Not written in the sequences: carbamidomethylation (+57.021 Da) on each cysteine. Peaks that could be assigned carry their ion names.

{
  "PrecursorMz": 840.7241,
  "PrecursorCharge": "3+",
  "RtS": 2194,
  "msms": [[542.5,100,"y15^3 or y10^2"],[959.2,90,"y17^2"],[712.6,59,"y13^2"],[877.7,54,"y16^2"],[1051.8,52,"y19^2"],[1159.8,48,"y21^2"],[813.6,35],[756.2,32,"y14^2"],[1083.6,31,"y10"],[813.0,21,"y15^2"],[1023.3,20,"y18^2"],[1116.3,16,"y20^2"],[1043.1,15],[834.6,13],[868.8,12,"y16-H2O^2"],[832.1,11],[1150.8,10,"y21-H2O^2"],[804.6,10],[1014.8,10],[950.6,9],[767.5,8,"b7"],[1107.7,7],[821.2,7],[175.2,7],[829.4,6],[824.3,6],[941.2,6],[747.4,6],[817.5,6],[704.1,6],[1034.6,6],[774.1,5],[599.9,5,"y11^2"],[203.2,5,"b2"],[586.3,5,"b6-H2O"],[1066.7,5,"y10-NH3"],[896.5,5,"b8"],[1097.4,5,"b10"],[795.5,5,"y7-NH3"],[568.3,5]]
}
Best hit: TTSEGQYENSPQDPSSPRSPTVR, 99%
Modifications: none
Elemental formula: C103H162N32O42
Monoisotopic mass: 2519.1524 Da
Backbone bonds with an ion: 11 of 22
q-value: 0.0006
Protein match: Tensin-1 isoform X1 (TNS1, A0A6J0UJ78)
Protein positions: 1119-1141
Protein's organism: Pogona vitticeps
Measured neutral mass: 2519.150 Da
Residues whose order the peaks leave open: P11-Q12, P14-R23

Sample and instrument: The analysed material came from Pogona vitticeps. Peptides were produced with trypsin as the protease. These spectra were measured on Orbitrap Fusion Lumos. The fragment scans are low resolution (about ±0.5 m/z).